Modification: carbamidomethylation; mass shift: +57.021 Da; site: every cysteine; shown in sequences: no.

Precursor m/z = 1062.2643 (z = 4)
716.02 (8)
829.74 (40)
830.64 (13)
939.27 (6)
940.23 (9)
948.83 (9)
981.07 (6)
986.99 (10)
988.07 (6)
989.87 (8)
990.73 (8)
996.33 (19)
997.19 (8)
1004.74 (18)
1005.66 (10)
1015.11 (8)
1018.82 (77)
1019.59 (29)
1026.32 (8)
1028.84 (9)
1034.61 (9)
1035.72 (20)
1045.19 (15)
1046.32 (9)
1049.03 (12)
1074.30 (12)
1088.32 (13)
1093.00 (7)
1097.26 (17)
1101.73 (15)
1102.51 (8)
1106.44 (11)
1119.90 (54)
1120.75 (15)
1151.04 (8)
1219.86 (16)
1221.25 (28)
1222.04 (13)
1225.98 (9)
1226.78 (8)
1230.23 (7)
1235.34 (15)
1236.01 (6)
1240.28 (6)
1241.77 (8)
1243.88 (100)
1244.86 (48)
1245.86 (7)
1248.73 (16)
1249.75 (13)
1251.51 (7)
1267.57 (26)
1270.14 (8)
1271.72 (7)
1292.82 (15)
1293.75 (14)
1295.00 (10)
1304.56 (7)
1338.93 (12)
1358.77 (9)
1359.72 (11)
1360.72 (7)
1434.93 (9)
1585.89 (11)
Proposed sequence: LGELLPSDRDYVTYEGSLTTPPCSEGLLWHVMTQPQR - 0.80
Precursor neutral mass: 4245.028 Da
Fragment assignments:
| m/z | ion |
|---|---|
| 996.33 | y8+ or b18-H2O++ |
| 1018.82 | y17++ |
| 1097.26 | b20-H2O++ |
| 1106.44 | b20++ |
| 1119.90 | y19++ |
| 1219.86 | y21++ |
| 1358.77 | b12+ |

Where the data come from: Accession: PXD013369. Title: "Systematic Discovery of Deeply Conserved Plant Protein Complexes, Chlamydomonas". Biological source: Chlamydomonas reinhardtii. Sample conditions: run type: fraction series; strain: UTEX 2337 (cell wall-less); material: whole cells; extract: nuclear extract (CelLytic PN kit); method: size exclusion fractionation (BioSep-SEC-s4000), Orbitrap Fusion; fraction: 34. The peptides come from proteins digested with trypsin. Low-resolution MS/MS; allow 0.5 m/z on fragment masses.